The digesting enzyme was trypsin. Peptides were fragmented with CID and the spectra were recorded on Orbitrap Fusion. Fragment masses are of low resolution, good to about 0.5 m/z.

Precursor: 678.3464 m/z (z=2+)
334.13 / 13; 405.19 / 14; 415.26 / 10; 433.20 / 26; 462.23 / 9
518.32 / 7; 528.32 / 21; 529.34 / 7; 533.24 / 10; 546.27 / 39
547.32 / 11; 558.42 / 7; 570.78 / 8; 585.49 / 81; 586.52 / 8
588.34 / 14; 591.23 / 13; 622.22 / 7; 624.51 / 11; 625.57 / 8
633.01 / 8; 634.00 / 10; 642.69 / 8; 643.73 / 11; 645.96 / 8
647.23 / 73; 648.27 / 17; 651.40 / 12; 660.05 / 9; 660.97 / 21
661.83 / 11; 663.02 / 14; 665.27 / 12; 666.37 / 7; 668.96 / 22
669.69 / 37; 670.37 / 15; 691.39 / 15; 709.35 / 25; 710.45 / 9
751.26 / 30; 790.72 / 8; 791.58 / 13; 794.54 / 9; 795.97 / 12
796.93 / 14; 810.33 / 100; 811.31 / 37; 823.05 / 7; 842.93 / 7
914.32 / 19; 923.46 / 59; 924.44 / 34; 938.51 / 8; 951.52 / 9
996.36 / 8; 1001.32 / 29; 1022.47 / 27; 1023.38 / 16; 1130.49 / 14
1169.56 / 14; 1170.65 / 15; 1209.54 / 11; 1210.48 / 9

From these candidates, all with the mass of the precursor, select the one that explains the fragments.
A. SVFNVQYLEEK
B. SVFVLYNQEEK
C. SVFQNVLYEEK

Select B (SVFVLYNQEEK). Matching the b and y ions to the spectrum gives 9 for A, 16 for B and 8 for C.

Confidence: 0.99
Labelled peaks: 334.13 is b3, 405.19 is y3, 415.26 is b4-H2O, 433.20 is b4, 462.23 is y7++, 518.32 is a5, 528.32 is b5-H2O, 529.34 is b5-H2O isotope, 533.24 is y4, 546.27 is b5, 547.32 is b5 isotope, 585.49 is y9++, 647.23 is y5, 648.27 is y5 isotope, 669.69 is p-H2O++, 691.39 is b6-H2O, 709.35 is b6, 710.45 is b6 isotope, 810.33 is y6, 811.31 is y6 isotope, 923.46 is y7, 924.44 is y7 isotope, 951.52 is b8, 1022.47 is y8, 1023.38 is y8 isotope, 1169.56 is y9, 1209.54 is b10, 1210.48 is b10 isotope